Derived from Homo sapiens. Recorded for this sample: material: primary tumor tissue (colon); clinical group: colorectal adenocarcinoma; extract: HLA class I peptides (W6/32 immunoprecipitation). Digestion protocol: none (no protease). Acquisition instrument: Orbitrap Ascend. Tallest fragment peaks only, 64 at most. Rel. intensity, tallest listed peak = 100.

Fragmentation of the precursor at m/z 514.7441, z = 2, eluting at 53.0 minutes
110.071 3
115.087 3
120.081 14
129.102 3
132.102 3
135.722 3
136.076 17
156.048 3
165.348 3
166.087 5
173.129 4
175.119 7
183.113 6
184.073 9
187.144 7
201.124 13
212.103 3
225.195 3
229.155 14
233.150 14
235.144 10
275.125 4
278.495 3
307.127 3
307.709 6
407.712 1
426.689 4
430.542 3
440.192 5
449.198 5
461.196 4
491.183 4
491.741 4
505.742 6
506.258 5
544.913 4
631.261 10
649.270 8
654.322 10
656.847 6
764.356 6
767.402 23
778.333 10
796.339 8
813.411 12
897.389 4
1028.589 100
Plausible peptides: {"HHDASTFTI": "firm, 99%"}
Calculated mass: 1027.4723 Da; Error: +1.3 ppm; Bonds covered: 5 of 8; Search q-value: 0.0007; Precursor neutral mass: 1027.474 Da; Residues whose order the peaks leave open: D3-A4, S5-T6
Peak annotations:
110.071 3 immonium H
115.087 3 unassigned
120.081 14 immonium F
129.102 3 unassigned
132.102 3 y1
135.722 3 unassigned
136.076 17 unassigned
156.048 3 unassigned
165.348 3 unassigned
166.087 5 unassigned
173.129 4 unassigned
175.119 7 unassigned
183.113 6 unassigned
184.073 9 unassigned
187.144 7 unassigned
201.124 13 unassigned
212.103 3 unassigned
225.195 3 unassigned
229.155 14 unassigned
233.150 14 y2
235.144 10 unassigned
275.125 4 b2
278.495 3 unassigned
307.127 3 unassigned
307.709 6 unassigned
407.712 1 unassigned
426.689 4 unassigned
430.542 3 unassigned
440.192 5 b8-H2O(2+)
449.198 5 b8(2+)
461.196 4 b4
491.183 4 unassigned
491.741 4 unassigned
505.742 6 precursor-H2O(2+)
506.258 5 unassigned
544.913 4 unassigned
631.261 10 b6-H2O
649.270 8 b6
654.322 10 unassigned
656.847 6 unassigned
764.356 6 unassigned
767.402 23 unassigned
778.333 10 b7-H2O
796.339 8 b7
813.411 12 unassigned
897.389 4 b8
1028.589 100 unassigned